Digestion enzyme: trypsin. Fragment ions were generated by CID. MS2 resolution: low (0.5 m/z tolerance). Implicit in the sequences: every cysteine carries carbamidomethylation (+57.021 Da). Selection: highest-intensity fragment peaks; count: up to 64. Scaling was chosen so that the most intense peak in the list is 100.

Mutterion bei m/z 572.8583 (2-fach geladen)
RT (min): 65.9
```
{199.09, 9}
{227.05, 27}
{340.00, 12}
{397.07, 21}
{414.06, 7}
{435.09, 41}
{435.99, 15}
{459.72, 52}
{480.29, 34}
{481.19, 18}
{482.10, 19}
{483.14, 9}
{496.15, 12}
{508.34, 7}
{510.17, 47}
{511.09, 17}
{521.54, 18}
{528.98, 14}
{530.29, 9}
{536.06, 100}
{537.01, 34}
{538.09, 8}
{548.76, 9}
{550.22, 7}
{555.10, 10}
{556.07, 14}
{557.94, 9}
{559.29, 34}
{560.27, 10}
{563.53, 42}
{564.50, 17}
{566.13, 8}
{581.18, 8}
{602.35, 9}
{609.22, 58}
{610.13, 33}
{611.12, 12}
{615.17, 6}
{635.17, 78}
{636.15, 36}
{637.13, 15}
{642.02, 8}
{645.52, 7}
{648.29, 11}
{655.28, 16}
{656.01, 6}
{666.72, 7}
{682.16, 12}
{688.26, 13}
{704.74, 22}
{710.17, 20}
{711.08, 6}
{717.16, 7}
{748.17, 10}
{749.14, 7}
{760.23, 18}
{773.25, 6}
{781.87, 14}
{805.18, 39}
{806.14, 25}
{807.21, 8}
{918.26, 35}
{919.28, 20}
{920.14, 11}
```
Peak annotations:
227.05: b2
340.00: b3
397.07: b4
435.09: y3
435.99: y3 iso1
459.72: y8^2
510.17: b5
511.09: b5 iso1
536.06: y4
537.01: y4 iso1
563.53: p-H2O^2
581.18: a6
609.22: b6
635.17: y5
636.15: y5 iso1
710.17: b7
711.08: b7 iso1
748.17: y6
805.18: y7
806.14: y7 iso1
918.26: y8
919.28: y8 iso1
Assignment: LLLGLVTPYR
Estimated probability: 99%
Also possible: none close
Mods: none; Molecular formula: C55H93N13O13; Mass error: +0.4 ppm; Share of listed intensity explained: 58%; Cleavages seen: 6 of 9; Measured neutral mass: 1143.702 Da